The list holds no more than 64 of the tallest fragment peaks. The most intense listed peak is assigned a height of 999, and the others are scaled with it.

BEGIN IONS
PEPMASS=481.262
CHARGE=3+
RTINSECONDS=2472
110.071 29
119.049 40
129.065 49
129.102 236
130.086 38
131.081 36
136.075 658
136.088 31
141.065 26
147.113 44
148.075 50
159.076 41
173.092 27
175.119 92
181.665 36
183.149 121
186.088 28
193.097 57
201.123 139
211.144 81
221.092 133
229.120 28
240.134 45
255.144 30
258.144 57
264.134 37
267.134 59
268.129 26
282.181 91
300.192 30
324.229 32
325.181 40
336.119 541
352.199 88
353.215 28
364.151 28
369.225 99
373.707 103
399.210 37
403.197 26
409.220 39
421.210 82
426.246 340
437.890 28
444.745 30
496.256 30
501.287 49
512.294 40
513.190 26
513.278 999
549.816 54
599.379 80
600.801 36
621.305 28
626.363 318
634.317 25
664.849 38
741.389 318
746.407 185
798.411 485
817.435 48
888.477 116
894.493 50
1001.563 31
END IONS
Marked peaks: 175.119 y1 +R | 399.210 y3 +HS | 512.294 y4 +L | 325.181 y5 2+ +H | 746.407 y6 +P | 373.707 y6 2+ | 817.435 y7 +A | 409.220 y7 2+ | 888.477 y8 +A | 444.745 y8 2+ | 1001.563 y9 +L | 501.287 y9 2+ | 549.816 y10 2+ +P | 159.076 b2 +GT | 141.065 b2-H2O | 513.278 b11-H2O 2+ | 131.081 a2 | 240.134 internal AAP | 282.181 internal PLA | 110.071 imm. H
Leading candidate: GTGQPLAAPHLHSR (very high)
Modified residues: none; Formula: C62H100N22O18; Matched intensity: 31%; Species: Mycobacterium tuberculosis; Observed mass: 1440.764 Da; Order not fixed by the main ion series: G1-T2, G3-Q4, H12-S13
Apparently also in the isolation window: YGDISGPPR (2+, m/z 481.24): 221.092 b2 | 336.119 b3 | 369.225 y3 | 426.246 y4 | 626.363 y6 | 741.389 y7 | 798.411 y8

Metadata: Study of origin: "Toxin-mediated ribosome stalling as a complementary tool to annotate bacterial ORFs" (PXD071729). The origin of the sample is Mycobacterium tuberculosis H37Rv. Digested with trypsin. Mass spectrometer: Orbitrap Eclipse.